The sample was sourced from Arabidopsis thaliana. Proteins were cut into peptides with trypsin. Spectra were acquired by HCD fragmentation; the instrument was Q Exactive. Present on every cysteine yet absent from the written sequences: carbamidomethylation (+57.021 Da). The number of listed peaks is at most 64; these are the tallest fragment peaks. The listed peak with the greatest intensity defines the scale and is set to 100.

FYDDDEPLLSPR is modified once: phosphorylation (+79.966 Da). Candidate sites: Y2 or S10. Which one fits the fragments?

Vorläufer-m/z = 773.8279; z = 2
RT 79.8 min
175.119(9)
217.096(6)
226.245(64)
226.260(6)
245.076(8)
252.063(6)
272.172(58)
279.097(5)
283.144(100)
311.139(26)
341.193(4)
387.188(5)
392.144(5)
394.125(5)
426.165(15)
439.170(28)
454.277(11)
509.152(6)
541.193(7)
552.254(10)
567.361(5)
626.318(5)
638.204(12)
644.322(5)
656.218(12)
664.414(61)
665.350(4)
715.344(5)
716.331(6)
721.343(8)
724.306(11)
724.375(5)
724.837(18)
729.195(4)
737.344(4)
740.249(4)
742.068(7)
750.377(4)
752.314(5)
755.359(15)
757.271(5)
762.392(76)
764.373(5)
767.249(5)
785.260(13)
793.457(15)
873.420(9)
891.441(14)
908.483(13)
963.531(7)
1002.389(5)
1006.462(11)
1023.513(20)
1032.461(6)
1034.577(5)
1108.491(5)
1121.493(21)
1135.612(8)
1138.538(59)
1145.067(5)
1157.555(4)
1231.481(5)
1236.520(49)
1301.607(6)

The residue carrying it is S10: FYDDDEPLLS[+79.9663]PR. The evidence from y3 at 439.170, y6 at 762.392 and y10 at 1236.520 fits S10 and not Y2.

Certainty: high, 99%
Annotated peaks: 175.119 = y1, 272.172 = y2, 439.170 = y3, 552.254 = y4, 762.392 = y6, 891.441 = y7, 1006.462 = y8, 1121.493 = y9, 1236.520 = y10, 311.139 = b2, 426.165 = b3, 541.193 = b4, 656.218 = b5, 785.260 = b6, 1108.491 = b9, 341.193 = y3-H3PO4, 454.277 = y4-H3PO4, 567.361 = y5-H3PO4, 664.414 = y6-H3PO4, 793.457 = y7-H3PO4, 873.420 = y7-H2O, 908.483 = y8-H3PO4, 1023.513 = y9-H3PO4, 1138.538 = y10-H3PO4, 1301.607 = y11-H3PO4, 638.204 = b5-H2O, 767.249 = b6-H2O, 283.144 = a2, 757.271 = a6, 724.837 = prec-H3PO4^2, 245.076 = int DE, 279.097 = int YD, 394.125 = int YDD, 509.152 = int YDDD